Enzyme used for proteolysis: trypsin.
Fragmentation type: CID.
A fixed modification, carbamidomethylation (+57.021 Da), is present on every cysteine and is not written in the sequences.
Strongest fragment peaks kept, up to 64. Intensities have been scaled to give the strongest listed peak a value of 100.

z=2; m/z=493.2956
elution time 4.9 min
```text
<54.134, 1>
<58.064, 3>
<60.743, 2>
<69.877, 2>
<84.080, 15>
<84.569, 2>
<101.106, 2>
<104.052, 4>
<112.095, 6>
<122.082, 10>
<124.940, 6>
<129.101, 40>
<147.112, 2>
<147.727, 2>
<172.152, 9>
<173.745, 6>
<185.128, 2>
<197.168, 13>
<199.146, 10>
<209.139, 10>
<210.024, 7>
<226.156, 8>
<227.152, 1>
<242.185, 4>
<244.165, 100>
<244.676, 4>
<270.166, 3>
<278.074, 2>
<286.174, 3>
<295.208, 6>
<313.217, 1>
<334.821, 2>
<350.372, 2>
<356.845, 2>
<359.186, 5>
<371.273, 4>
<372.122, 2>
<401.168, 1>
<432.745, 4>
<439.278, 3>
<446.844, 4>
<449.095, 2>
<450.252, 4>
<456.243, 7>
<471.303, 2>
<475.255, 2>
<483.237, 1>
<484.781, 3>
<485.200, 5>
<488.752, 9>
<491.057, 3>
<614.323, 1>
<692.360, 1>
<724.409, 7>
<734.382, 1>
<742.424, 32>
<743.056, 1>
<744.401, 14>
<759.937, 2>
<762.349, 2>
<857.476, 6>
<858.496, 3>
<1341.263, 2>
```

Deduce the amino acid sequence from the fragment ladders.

The neutral mass of the precursor (m/z 493.2956, 2+) is 984.577 Da.

Series: y; read from: C-terminus; start: water plus a proton (19.018):
y1 147.112: +128.094 = K
y2 244.165: +97.053 = P
y3 359.186: +115.021 = D
y? 744.401: +385.215 = an unassigned stretch
y? 857.476: +113.075 = L/I
Interval from the last y ion to the full peptide (MH+): 128.11 = K

b ladder from the N-terminus, baseline proton = 1.007:
b2 242.185: +241.178 = possibly K + L/I (order not shown)
b? 742.424: +500.239 = an unassigned stretch
MH+ minus water minus the last b ion: 225.15 = possibly K + P (order not shown)

Sequence with mass gaps: KL{385.215}DPK. L = Leu or Ile.

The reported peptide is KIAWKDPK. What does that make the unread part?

385.215: AWK, 385.211 by calculation
Whole peptide: calculated 984.576 Da, measured 984.577.

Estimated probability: 99%
Ions assigned: 84.08 imm K-NH3; 101.11 a1; 129.10 y1-H2O; 147.11 y1; 185.13 int IA; 226.16 y2-H2O; 242.19 b2; 244.17 y2; 295.21 b3-H2O; 359.19 y3; 484.78 prec-NH3^2; 724.41 b6-H2O; 742.42 b6; 744.40 y6; 857.48 y7